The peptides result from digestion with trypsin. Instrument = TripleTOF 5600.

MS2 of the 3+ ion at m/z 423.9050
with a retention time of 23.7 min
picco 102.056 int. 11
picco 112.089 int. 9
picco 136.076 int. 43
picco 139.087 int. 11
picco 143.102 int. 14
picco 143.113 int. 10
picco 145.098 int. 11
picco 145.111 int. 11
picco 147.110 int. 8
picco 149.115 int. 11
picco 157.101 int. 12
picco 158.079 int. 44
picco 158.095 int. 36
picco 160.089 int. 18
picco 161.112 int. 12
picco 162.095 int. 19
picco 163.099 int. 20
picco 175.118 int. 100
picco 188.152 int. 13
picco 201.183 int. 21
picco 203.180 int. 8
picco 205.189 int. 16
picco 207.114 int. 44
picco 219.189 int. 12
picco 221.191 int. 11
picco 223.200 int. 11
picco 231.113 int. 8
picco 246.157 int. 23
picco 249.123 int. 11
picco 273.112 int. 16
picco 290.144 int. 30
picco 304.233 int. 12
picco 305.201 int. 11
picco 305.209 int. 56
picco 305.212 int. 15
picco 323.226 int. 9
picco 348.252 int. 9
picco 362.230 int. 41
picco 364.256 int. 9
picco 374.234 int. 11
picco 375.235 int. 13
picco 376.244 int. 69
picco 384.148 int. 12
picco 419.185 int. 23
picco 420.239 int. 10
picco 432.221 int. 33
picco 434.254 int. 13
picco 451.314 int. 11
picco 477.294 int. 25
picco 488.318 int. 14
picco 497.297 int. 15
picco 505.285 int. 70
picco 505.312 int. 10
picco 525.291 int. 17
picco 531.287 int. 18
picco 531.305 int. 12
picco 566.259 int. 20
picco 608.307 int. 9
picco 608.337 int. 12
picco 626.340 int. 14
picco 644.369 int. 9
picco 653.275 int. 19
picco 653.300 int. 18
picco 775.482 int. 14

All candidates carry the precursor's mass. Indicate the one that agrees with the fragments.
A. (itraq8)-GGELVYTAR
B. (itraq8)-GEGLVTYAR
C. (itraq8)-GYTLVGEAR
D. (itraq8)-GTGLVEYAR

Best fit: C
Matched b and y ion counts: 3 for A, 3 for B, 8 for C and 3 for D.

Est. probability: 99%
Identified fragments: 175.118 y(1) | 246.157 y(2) | 432.221 y(4) | 531.287 y(5) | 644.369 y(6) | 362.230 b(1) | 525.291 b(2) | 626.340 b(3) | 158.095 y(1)-NH3 | 608.337 b(3)-H2O | 497.297 a(2) | 102.056 Imm-E | 136.076 Imm-Y | 305.212 whole tag